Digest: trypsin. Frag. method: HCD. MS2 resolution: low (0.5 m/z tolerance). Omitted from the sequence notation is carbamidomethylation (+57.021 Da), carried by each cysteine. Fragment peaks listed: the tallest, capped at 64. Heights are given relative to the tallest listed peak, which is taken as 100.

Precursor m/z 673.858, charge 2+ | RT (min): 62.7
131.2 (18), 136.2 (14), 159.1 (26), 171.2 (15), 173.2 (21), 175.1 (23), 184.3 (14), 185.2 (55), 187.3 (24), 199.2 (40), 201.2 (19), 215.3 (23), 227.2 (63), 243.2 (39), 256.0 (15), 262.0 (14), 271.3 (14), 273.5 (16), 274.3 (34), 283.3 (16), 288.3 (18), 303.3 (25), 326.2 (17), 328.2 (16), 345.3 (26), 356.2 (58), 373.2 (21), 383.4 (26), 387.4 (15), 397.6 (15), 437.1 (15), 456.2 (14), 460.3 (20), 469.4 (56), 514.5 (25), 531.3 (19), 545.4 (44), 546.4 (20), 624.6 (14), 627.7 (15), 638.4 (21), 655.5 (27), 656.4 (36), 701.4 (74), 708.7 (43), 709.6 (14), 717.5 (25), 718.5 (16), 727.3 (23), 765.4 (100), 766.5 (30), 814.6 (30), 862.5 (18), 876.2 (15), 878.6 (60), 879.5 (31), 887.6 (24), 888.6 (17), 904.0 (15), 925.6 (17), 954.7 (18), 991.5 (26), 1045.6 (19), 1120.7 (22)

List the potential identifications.
ILELIGGNM[Oxidation]SGAR
Estimated confidence: very high
Next best: -

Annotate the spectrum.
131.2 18 unassigned
136.2 14 unassigned
159.1 26 unassigned
171.2 15 unassigned
173.2 21 unassigned
175.1 23 y1
184.3 14 unassigned
185.2 55 unassigned
187.3 24 unassigned
199.2 40 a2
201.2 19 unassigned
215.3 23 unassigned
227.2 63 b2
243.2 39 unassigned
256.0 15 unassigned
262.0 14 unassigned
271.3 14 unassigned
273.5 16 unassigned
274.3 34 unassigned
283.3 16 unassigned
288.3 18 unassigned
303.3 25 y3
326.2 17 y6++
328.2 16 a3
345.3 26 unassigned
356.2 58 b3
373.2 21 unassigned
383.4 26 y8++
387.4 15 unassigned
397.6 15 unassigned
437.1 15 unassigned
456.2 14 unassigned
460.3 20 unassigned
469.4 56 b4
514.5 25 unassigned
531.3 19 unassigned
545.4 44 unassigned
546.4 20 unassigned
624.6 14 unassigned
627.7 15 unassigned
638.4 21 unassigned
655.5 27 unassigned
656.4 36 unassigned
701.4 74 unassigned
708.7 43 unassigned
709.6 14 unassigned
717.5 25 unassigned
718.5 16 unassigned
727.3 23 unassigned
765.4 100 y8
766.5 30 y8 isotope
814.6 30 unassigned
862.5 18 unassigned
876.2 15 unassigned
878.6 60 y9
879.5 31 y9 isotope
887.6 24 unassigned
888.6 17 unassigned
904.0 15 unassigned
925.6 17 unassigned
954.7 18 unassigned
991.5 26 y10
1045.6 19 unassigned
1120.7 22 y11

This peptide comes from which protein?
Uncharacterized protein (DR_A0144, Q9RZ09), residues 105 to 117.